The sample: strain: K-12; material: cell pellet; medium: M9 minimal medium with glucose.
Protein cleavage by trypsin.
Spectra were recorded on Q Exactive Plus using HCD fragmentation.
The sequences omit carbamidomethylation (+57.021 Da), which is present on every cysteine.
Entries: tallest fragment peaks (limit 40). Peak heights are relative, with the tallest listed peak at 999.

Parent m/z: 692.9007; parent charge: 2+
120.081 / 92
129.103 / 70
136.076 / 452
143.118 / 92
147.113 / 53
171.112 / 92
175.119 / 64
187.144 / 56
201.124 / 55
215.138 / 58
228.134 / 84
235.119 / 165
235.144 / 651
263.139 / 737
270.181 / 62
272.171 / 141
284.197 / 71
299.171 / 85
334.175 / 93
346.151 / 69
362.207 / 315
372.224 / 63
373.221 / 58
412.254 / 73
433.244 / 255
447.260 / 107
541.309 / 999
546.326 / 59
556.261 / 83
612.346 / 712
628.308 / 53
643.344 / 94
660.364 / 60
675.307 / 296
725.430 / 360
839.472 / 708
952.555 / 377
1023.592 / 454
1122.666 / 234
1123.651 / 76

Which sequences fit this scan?
YVVALNLAPATPR (prob. 0.99)

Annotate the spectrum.
Y immonium at 136.076, internal VA-28 at 143.118, internal VA at 171.112, y1 at 175.119, internal LN at 228.134, a2 at 235.144, b2 at 263.139, internal VVA at 270.181, y2 at 272.171, internal VAL at 284.197, internal ALN at 299.171, b3 at 362.207, y3 at 373.221, internal ALNL at 412.254, b4 at 433.244, y5 at 541.309, b5 at 546.326, y6 at 612.346, b6-17 at 643.344, y7 at 725.430, y8 at 839.472, y9 at 952.555, y10 at 1023.592, y11 at 1122.666

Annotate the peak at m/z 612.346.
m/z 612.346 = y6; the last 6 residues (APATPR), charge 1+.

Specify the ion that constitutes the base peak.
The peak at m/z 541.309 is the ion y5, which here means the last 5 residues (PATPR), charge 1+.

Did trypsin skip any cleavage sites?
None.

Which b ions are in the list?
b2, b3, b4 and b5.